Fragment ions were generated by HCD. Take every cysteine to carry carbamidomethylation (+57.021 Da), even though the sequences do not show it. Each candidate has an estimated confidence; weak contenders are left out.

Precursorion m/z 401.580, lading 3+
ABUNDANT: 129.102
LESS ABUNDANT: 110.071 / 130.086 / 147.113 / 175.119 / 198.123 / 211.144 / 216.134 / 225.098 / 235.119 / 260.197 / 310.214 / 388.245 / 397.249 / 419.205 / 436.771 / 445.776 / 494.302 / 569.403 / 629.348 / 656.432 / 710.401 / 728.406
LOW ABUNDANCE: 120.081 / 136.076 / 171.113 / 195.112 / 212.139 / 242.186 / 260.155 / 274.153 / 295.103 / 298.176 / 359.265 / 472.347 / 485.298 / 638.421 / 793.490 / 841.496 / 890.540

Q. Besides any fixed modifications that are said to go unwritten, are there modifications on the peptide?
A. Negative.

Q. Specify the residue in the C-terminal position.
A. K (lysine).

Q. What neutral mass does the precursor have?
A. 1201.718 Da; that is (m/z − 1.00728) times 3.

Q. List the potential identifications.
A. SKPPHSPLVLK, 0.99

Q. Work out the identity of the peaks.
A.
- 147.113: y1
- 260.197: y2
- 359.265: y3
- 472.347: y4
- 569.403: y5
- 656.432: y6
- 793.490: y7
- 397.249: y7^2
- 890.540: y8
- 445.776: y8^2
- 494.302: y9^2
- 216.134: b2
- 274.153: b5^2
- 129.102: y1-H2O
- 130.086: y1-NH3
- 242.186: y2-H2O
- 638.421: y6-H2O
- 388.245: y7-H2O^2
- 436.771: y8-H2O^2
- 485.298: y9-H2O^2
- 198.123: b2-H2O
- 195.112: internal PP
- 211.144: internal PL
- 225.098: internal HS
- 235.119: internal PH
- 298.176: internal SPL
- 310.214: internal PLV
- 419.205: internal PPHS
- 110.071: H immonium

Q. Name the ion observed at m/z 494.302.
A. Assignment for m/z 494.302: y9^2, i.e. the last 9 residues (PPHSPLVLK), charge 2+.